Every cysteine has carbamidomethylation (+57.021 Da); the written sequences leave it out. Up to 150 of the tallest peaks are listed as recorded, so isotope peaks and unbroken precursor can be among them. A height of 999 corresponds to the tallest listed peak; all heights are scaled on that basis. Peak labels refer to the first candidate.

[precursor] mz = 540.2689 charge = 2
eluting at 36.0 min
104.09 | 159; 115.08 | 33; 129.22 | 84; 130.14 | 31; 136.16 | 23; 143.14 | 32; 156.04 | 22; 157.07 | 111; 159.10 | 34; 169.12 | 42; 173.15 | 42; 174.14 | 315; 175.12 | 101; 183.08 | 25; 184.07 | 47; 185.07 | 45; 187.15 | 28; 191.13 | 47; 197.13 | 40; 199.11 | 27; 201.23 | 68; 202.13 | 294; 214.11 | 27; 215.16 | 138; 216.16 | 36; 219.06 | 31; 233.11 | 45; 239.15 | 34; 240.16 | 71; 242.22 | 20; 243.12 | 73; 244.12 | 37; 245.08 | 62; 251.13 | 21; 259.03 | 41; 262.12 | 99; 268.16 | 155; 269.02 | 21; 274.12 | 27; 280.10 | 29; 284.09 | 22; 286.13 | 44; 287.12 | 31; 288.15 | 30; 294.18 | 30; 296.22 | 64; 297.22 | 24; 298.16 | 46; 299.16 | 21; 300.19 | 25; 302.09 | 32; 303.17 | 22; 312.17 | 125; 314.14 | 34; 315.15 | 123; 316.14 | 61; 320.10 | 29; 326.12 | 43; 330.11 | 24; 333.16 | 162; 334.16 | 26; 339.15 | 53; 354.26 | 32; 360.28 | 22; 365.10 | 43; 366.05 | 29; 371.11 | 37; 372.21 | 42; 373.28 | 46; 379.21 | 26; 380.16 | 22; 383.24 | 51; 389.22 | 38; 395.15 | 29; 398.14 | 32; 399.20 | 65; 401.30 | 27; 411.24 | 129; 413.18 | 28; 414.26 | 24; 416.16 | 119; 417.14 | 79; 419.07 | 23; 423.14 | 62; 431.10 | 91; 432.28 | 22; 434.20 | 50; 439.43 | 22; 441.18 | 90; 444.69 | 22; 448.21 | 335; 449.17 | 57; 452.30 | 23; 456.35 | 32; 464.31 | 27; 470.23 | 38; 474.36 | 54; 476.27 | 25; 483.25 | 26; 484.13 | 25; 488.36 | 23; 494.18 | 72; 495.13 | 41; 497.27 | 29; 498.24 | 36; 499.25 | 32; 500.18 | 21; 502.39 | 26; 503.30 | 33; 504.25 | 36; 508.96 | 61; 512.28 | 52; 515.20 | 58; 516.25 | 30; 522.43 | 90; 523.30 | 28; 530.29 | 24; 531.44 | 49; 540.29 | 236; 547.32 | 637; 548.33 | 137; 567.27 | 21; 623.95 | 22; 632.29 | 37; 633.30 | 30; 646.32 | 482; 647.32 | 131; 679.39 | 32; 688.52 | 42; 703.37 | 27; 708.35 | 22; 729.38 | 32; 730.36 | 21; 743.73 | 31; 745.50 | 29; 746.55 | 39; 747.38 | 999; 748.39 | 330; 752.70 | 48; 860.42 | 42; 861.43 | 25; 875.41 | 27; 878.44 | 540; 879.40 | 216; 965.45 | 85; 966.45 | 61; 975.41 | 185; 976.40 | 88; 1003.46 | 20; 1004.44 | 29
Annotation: 175.12 (y1); 262.12 (y2); 448.21 (y3); 547.32 (y4); 646.32 (y5); 747.38 (y6); 878.44 (y7); 965.45 (y8); 202.13 (b2); 333.16 (b3); 434.20 (b4); 632.29 (b6); 157.07 (y1-H2O); 530.29 (y4-NH3); 729.38 (y6-H2O); 860.42 (y7-H2O); 184.07 (b2-H2O); 315.15 (b3-H2O); 416.16 (b4-H2O); 515.20 (b5-H2O); 174.14 (a2); 104.09 (Imm-M); 159.10 (Imm-W); 449.17 (y3 M+1); 548.33 (y4 M+1); 647.32 (y5 M+1); 748.39 (y6 M+1); 879.40 (y7 M+1); 966.45 (y8 M+1)
Leading candidate: NSMTVVWSR - high, 99%
Modifications: none; Monoisotopic mass: 1078.5230 Da; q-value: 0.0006; Protein match: Titin (TTN, Q8WZ42); Location: 28007-28015; Protein's organism: Homo sapiens; Observed mass: 1078.523 Da

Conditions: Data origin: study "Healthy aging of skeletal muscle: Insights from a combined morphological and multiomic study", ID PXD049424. Species sampled: Homo sapiens. Recorded for this sample: material: skeletal muscle biopsy; clinical group: healthy (no neuromuscular disorder); extract: whole tissue protein lysate, tryptic digest. Peptides were generated by digestion with trypsin. The instrument in this experiment was Orbitrap Fusion Lumos; ions were fragmented by HCD. Fragments were measured at unit resolution, so match them within 0.5 m/z.